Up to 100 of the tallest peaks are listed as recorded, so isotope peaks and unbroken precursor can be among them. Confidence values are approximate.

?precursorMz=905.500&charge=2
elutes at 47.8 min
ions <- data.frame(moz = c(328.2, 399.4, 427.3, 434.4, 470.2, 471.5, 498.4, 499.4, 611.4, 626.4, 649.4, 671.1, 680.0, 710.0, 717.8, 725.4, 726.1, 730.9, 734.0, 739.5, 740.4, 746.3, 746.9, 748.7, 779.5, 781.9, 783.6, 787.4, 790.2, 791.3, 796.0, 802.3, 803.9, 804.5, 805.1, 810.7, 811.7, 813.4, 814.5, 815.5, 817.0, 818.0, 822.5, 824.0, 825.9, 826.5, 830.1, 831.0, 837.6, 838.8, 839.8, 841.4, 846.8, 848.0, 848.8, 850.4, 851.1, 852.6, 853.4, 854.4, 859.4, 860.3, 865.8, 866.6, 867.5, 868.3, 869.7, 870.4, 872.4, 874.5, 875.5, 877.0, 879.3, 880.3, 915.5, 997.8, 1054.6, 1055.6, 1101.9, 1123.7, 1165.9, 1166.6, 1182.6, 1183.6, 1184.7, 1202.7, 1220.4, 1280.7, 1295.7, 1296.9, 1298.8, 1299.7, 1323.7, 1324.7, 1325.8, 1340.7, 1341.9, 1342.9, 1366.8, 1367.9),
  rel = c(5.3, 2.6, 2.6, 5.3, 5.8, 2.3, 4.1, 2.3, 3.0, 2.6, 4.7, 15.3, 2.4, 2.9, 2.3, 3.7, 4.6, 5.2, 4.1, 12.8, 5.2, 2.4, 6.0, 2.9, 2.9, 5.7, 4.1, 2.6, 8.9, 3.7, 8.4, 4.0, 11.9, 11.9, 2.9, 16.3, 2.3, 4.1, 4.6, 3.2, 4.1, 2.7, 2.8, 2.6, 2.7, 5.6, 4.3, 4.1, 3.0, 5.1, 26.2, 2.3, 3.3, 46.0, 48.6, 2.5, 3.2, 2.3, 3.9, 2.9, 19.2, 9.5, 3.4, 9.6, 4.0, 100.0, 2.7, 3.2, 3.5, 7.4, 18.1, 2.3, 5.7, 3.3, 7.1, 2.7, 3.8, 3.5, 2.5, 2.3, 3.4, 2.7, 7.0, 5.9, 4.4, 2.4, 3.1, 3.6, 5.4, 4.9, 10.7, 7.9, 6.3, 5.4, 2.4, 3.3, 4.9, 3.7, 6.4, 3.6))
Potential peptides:
- DLVVALQRTSTRHEKG 99%
Modified residues: none
Chemical formula: C76H132N26O25
Calculated mass: 1808.9857 Da
Intensity explained: 38%
Bond coverage: 12 of 15
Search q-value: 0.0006
From protein: Plasma membrane ATPase 1 (pma1, P09627)
Location: 902-917
Taxon: Schizosaccharomyces pombe
Measured neutral mass: 1808.985 Da
Residues the ladder does not order: L2-V3, S10-T11, H13-E14
Peak annotations: 328.2 b3, 427.3 b4, 498.4 b5, 611.4 b6, 626.4 y5, 671.1 b12^2+, 739.5 b7, 740.4 b7 M+1, 803.9 b14^2+, 814.5 y7, 848.0 y15^2+, 868.3 b15^2+, 915.5 y8, 1054.6 y9-NH3, 1182.6 y10-NH3, 1183.6 y10-NH3 M+1, 1295.7 y11-NH3, 1296.9 y11-NH3 M+1, 1323.7 b12-NH3, 1324.7 b12-NH3 M+1, 1340.7 b12

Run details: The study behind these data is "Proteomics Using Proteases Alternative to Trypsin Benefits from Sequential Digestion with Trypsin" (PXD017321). The sample material stems from Schizosaccharomyces pombe OY26. Experimental condition: strain: oy26; material: whole cell lysate; extract: in-gel digest with AspN. Digestion of the proteins employed Asp-N. The spectra come from LTQ Orbitrap Elite, and fragmentation was by CID. Fragment tolerance: 0.5 m/z.